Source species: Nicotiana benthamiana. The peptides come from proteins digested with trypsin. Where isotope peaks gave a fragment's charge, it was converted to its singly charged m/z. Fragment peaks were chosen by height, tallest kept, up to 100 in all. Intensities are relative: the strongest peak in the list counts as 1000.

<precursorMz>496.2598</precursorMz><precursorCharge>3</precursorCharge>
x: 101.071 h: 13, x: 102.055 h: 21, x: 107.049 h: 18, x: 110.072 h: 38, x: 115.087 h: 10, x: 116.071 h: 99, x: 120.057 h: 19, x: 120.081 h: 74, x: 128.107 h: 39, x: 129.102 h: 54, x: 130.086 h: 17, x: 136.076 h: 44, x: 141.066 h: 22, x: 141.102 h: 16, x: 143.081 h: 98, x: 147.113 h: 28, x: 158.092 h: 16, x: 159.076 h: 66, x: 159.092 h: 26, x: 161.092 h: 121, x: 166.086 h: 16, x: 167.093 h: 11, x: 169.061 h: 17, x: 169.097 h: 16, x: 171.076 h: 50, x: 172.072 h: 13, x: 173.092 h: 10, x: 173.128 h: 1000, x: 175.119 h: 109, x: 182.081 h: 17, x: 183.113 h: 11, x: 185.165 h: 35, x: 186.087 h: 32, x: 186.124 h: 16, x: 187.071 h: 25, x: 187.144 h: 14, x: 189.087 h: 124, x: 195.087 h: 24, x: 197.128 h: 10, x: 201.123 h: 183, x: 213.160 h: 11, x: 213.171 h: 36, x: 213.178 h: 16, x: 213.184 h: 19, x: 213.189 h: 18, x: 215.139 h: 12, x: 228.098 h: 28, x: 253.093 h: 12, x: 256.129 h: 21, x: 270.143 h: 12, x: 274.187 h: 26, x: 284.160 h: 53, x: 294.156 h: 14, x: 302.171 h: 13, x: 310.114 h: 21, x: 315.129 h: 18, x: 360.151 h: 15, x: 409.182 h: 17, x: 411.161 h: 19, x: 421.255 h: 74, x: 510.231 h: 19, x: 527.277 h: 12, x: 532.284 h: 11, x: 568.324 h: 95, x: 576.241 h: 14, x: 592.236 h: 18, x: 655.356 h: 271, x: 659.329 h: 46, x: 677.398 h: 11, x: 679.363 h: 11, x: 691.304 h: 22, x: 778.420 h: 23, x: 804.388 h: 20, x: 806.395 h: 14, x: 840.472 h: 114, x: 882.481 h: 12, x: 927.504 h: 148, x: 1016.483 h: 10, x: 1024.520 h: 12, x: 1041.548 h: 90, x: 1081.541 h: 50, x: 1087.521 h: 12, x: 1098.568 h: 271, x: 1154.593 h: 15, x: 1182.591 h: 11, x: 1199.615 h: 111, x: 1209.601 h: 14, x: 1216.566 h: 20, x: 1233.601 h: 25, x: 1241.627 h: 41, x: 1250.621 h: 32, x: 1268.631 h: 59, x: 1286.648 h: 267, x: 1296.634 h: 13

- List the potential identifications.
  - SLSTGNSK(cam)SFFVR	90%

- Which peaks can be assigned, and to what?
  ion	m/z
y1	175.12
y2	274.19
y3	421.26
y4	568.32
y5	655.36
y6	840.47
y7	927.50
y8	1041.55
y9	1098.57
y10	1199.62
y11	1286.65
b2	201.12
y1-NH3	158.09
y8-NH3	1024.52
y9-NH3	1081.54
y10-NH3	1182.59
y11-H2O	1268.63
b2-H2O	183.11
b3-H2O	270.14
a2	173.13
internal-TG-H2O	141.07
internal-TG	159.08
internal-ST-CO	161.09
internal-ST-H2O	171.08
internal-GN	172.07
internal-ST	189.09
internal-LST-H2O	284.16
internal-LST	302.17
internal-STGN	360.15
imm F	120.08

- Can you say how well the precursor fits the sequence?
  Expected m/z 496.2598; deviation 0.0 ppm.

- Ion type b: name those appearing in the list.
  b2.

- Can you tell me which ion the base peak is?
  m/z 173.128 is a2: the first 2 residues (SL), charge 1+, minus CO.

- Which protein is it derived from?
  Large ribosomal subunit protein bL32c (rpl32, Q3C1N8, Nicotiana sylvestris), residues 37 to 49.